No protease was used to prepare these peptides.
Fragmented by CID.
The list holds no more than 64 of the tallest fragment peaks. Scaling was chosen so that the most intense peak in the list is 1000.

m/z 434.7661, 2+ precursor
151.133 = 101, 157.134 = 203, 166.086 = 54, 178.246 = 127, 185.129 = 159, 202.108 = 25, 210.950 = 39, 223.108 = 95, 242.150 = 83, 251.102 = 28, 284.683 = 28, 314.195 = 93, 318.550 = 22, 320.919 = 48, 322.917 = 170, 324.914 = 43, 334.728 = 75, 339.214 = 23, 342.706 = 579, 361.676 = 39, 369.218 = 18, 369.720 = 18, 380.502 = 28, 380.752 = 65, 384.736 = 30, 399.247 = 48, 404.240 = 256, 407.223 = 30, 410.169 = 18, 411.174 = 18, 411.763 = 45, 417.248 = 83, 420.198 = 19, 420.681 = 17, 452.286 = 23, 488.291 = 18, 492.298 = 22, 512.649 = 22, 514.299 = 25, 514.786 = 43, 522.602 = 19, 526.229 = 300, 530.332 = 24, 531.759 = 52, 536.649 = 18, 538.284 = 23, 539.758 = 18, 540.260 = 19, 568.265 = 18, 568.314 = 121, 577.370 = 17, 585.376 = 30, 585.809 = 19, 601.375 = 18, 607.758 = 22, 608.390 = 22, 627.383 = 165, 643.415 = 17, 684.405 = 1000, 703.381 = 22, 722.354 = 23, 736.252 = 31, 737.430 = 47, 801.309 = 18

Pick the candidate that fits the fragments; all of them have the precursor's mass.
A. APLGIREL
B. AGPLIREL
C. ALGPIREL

C
Matched b and y ions by option: 7 for A, 8 for B and 13 for C.

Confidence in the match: 95%
Annotated peaks: 417.248 = y3+, 530.332 = y4+, 627.383 = y5+, 314.195 = y5++, 684.405 = y6+, 342.706 = y6++, 399.247 = y7++, 185.129 = b2+, 242.150 = b3+, 452.286 = b5+, 608.390 = b6+, 737.430 = b7+, 369.218 = b7++, 157.134 = a2+